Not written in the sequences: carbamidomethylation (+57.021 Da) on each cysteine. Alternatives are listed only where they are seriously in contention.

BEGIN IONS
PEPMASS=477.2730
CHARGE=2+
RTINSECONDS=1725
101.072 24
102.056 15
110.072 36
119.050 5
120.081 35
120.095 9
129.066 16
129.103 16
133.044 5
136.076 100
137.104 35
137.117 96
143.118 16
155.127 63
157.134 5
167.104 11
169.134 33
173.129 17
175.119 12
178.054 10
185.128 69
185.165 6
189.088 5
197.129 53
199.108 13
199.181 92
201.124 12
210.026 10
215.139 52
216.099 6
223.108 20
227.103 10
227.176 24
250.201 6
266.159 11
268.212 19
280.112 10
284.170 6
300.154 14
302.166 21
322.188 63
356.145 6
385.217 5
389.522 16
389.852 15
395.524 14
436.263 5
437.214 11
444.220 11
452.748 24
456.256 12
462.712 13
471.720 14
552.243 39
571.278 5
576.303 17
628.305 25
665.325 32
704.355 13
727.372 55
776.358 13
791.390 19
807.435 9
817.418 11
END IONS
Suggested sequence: IIVGDATEK[Label:13C(6)15N(2)]
Estimated probability: 99%
Calculated mass: 952.5321 Da; Mass error: -0.6 ppm; Intensity explained: 28%; Backbone bonds with an ion: 7 of 8; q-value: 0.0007; Precursor neutral mass: 952.531 Da
Peak identities: 102.056 (imm. E) | 137.117 (y1-H2O) | 155.127 (y1) | 199.181 (a2) | 227.176 (b2) | 266.159 (y2-H2O) | 284.170 (y2) | 385.217 (y3) | 456.256 (y4) | 571.278 (y5) | 628.305 (y6) | 727.372 (y7)

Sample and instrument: Sample conditions: organism: Homo sapiens; hepatitis C virus; strain: Huh7.5; material: cell lysate streptavidin pull-down; extract: biotinylated proteins, streptavidin enrichment, in-gel trypsin digest. The enzyme used for digestion was trypsin. Fragment spectra were generated by HCD and measured on Q Exactive.